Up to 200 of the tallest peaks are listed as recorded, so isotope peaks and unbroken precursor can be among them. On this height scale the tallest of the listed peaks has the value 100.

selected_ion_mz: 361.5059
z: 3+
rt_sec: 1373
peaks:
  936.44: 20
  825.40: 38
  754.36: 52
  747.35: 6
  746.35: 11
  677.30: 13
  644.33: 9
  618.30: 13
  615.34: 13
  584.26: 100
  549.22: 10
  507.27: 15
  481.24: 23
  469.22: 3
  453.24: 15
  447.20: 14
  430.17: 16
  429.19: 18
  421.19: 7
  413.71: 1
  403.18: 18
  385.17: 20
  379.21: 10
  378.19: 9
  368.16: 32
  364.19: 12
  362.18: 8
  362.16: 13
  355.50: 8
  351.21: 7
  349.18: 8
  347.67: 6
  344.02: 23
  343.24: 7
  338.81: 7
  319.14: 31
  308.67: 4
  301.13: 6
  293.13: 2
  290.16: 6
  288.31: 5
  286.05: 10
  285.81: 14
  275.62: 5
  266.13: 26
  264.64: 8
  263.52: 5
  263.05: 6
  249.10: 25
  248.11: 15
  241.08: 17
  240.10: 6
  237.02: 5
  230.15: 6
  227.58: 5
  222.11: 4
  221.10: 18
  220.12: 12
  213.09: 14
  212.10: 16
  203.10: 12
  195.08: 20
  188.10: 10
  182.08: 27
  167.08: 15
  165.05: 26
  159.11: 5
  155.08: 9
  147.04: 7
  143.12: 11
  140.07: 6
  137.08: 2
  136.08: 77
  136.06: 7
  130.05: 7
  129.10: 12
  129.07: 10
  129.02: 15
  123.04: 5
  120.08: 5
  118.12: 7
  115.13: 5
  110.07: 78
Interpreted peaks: 110.07 -> immonium H; 129.07 -> int AG; 136.08 -> immonium Y; 137.08 -> immonium Y isotope; 182.08 -> y1; 240.10 -> b2-H2O; 241.08 -> b2-NH3; 266.13 -> int HQ; 301.13 -> y2-H2O; 319.14 -> y2; 349.18 -> y5++; 355.50 -> precursor-H2O+++; 368.16 -> b4-H2O; 379.21 -> int LHQ; 403.18 -> int HQH; 429.19 -> y3-H2O; 430.17 -> y3-NH3; 447.20 -> y3; 481.24 -> b5-H2O; 584.26 -> y4; 618.30 -> b6-H2O; 754.36 -> y6; 825.40 -> y7; 936.44 -> y8-H2O
Leading candidate: QEAGLHQHY
How sure: 0.99
Chemical formula: C47H67N15O15
Matched intensity: 53%
Bond coverage: 7 of 8
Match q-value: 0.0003
Protein's organism: Homo sapiens

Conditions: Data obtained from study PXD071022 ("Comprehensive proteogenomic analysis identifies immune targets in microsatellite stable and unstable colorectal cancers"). Material from Homo sapiens was analysed. Sample details: material: primary tumor tissue (large intestine); clinical group: colorectal adenocarcinoma; extract: HLA class I peptides (W6/32 immunoprecipitation). Protease: none. Note that the instrument was Orbitrap Ascend.